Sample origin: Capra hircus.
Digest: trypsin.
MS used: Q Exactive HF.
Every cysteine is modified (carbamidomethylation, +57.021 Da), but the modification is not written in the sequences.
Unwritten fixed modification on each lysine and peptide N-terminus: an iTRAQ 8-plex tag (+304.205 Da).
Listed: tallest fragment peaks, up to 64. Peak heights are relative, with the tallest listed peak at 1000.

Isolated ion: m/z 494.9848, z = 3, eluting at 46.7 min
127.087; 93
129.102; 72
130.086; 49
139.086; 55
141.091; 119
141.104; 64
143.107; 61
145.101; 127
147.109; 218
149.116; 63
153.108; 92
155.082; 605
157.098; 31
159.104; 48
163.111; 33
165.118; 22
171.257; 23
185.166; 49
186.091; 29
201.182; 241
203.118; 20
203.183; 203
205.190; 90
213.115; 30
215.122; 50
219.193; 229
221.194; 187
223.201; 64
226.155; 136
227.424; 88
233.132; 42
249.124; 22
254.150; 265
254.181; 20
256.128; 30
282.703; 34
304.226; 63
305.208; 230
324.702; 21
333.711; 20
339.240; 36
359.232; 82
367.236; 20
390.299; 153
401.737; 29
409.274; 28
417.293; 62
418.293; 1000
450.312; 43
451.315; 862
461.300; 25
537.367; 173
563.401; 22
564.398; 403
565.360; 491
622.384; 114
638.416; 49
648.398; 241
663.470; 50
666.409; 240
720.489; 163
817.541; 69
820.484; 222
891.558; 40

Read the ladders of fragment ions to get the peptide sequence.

The uncharged mass of the precursor at m/z 494.9848 (3+) is 1481.933 Da.

Starting from water plus a proton (19.018), the y series reads from the C-terminus:
y1 451.315: +432.297 = K(+304.21)
y2 564.398: +113.083 = L/I
y3 663.470: +99.072 = V
y4 720.489: +57.019 = G
y5 817.541: +97.052 = P
Remainder from the last y ion to MH+: 665.40 = a gap, not read here

b ions in order from the N-terminus, measured from a proton (1.007):
b1 418.293: +417.286 = L/I with the terminal +304.21
b2 565.360: +147.067 = F
b3 666.409: +101.049 = T
b5 820.484: +154.075 = maybe G + P; order not shown
Subtract the last b ion from the whole peptide (MH+, less water): 644.45 = a gap, not read here

We match the spectrum to LFTPGVIK, calculated mass 1481.943 Da. The steps do not tell L from I, so the letters chosen there are not shown by the ladders.

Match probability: 0.99
Annotated peaks: 451.315: y1, 564.398: y2, 282.703: y2 2+, 663.470: y3, 720.489: y4, 817.541: y5, 409.274: y5 2+, 418.293: b1, 565.360: b2, 666.409: b3, 820.484: b5, 648.398: b3-H2O, 390.299: a1, 537.367: a2, 638.416: a3, 127.087: int. PG-CO, 129.102: int. GV-CO, 155.082: int. PG, 157.098: int. GV, 249.124: int. FT, 254.150: int. PGV, 256.128: int. TPG, 305.208: tag ion